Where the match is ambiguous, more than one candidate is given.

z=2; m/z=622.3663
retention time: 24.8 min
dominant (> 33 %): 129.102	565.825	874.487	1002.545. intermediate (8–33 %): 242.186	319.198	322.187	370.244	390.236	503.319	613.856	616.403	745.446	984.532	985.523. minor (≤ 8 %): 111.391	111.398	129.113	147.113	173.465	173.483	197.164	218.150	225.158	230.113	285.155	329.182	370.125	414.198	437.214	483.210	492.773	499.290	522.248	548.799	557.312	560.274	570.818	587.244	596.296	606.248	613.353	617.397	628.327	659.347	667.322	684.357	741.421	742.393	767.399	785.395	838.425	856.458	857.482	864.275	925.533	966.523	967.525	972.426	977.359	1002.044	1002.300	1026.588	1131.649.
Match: IKQEELLATAK
Confidence in the match: 99%
Could also be: none in contention
Modified residues: none
Calculated monoisotopic mass: 1242.7184 Da
Matched intensity: 78%
Taxon: Schizosaccharomyces japonicus
Stretches of unproven order: none
Fragment matches: 129.102 y1-H2O, 147.113 y1, 218.150 y2, 225.158 b2-NH3, 242.186 b2, 319.198 y3, 370.244 b3, 390.236 y4, 492.773 y9-H2O 2+, 499.290 b4, 503.319 y5, 557.312 y10-NH3 2+, 565.825 y10 2+, 613.353 prec-H2O 2+, 613.856 prec-NH3 2+, 616.403 y6, 628.327 b5, 741.421 b6, 745.446 y7, 874.487 y8, 925.533 b8, 984.532 y9-H2O, 985.523 y9-NH3, 1002.545 y9, 1026.588 b9

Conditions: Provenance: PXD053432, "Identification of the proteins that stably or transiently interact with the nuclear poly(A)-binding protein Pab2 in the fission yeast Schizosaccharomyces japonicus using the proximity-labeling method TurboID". Species: Schizosaccharomyces japonicus. The sample: material: vegetative cells; genotype: Pab2-TurboID fusion; treatment: bait: Pab2-TurboID proximity labeling; extract: streptavidin enrichment of biotinylated proteins. Protease used: trypsin. The peptide ions were fragmented by HCD; the mass spectrometer was Orbitrap Fusion.